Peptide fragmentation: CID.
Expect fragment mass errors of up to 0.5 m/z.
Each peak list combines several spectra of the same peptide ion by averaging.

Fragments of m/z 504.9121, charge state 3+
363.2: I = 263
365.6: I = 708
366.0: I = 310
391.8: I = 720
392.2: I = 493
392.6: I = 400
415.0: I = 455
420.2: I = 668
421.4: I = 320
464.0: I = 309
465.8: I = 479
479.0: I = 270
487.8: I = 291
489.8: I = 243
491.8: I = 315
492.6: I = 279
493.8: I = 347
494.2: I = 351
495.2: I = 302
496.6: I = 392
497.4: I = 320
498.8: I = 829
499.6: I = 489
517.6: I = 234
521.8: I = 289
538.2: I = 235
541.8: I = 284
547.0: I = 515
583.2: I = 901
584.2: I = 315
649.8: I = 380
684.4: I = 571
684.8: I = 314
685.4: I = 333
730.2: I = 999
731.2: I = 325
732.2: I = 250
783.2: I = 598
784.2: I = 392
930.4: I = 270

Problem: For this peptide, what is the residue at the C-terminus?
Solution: The residue is lysine (K).

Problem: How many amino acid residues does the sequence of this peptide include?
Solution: It contains 14 residues.

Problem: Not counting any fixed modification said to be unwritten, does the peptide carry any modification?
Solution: No, none to report.

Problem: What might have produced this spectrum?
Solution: TLDPEGAVFYGDTK, 0.99

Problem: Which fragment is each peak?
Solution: y6 at 730.2 | y5 at 583.2 | prec-H2O+++ at 498.8 | y4 at 420.2 | b8 at 783.2 | b8++ at 392.2 | b9++ at 465.8 | y7++ at 415.0 | b8 isotope at 784.2 | y12++ at 649.8 | y6 isotope at 731.2 | y5 isotope at 584.2 | y9++ at 479.0 | b9 at 930.4 | y3 at 363.2 | b5-H2O or b10-H2O++ at 538.2